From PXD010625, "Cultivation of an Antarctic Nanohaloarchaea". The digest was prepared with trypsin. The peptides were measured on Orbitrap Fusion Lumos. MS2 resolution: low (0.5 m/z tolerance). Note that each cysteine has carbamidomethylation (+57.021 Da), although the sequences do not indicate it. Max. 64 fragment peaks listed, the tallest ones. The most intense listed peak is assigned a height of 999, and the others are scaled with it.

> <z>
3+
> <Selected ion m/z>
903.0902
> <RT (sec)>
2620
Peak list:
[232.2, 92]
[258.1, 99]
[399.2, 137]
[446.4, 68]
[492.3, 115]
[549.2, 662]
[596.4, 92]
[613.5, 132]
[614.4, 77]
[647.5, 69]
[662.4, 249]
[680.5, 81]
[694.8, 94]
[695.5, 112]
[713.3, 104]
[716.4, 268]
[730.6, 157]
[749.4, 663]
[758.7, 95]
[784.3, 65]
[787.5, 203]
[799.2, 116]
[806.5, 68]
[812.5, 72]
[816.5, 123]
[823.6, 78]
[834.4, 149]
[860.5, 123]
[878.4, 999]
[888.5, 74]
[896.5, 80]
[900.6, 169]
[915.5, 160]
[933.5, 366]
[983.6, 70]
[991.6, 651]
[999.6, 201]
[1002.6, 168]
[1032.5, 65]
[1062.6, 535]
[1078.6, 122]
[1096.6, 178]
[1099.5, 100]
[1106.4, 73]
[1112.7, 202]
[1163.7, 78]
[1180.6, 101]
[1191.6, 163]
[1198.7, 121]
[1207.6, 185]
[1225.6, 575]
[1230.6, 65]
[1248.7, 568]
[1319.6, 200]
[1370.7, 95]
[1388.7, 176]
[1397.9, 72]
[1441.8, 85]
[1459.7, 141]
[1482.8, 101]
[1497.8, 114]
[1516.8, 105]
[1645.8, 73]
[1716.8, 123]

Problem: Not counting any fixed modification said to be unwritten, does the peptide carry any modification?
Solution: Negative.

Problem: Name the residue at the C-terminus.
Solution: Residue: arginine (R).

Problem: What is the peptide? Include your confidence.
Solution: LGTEGGVGYVYEYAGEAIESLGMEGR - 99%

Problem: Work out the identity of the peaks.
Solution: y2 232.2; y4 492.3; y5 549.2; b7-H2O or y11(2+) 596.4; b12(2+) 613.5; b7 614.4; y6 662.4; b13(2+) 694.8; b14(2+) 730.6; y7 749.4; b9-H2O 816.5; b16(2+) 823.6; b9 834.4; y8-H2O 860.5; y8 878.4; b10-H2O or b18(2+) 915.5; b10 933.5; y9 991.6; y10 1062.6; b11-H2O 1078.6; b11 1096.6; b22-H2O(2+) 1099.5; y11 1191.6; b12-H2O 1207.6; b12 1225.6; y12-H2O 1230.6; y12 1248.7; y13 1319.6; b13-H2O 1370.7; b13 1388.7; b14-H2O 1441.8; b14 1459.7; y14 1482.8; b15 1516.8; b16 1645.8; b17 1716.8

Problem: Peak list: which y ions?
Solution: y2, y4, y5, y6, y7, y8, y9, y10, y11, y12, y13 and y14.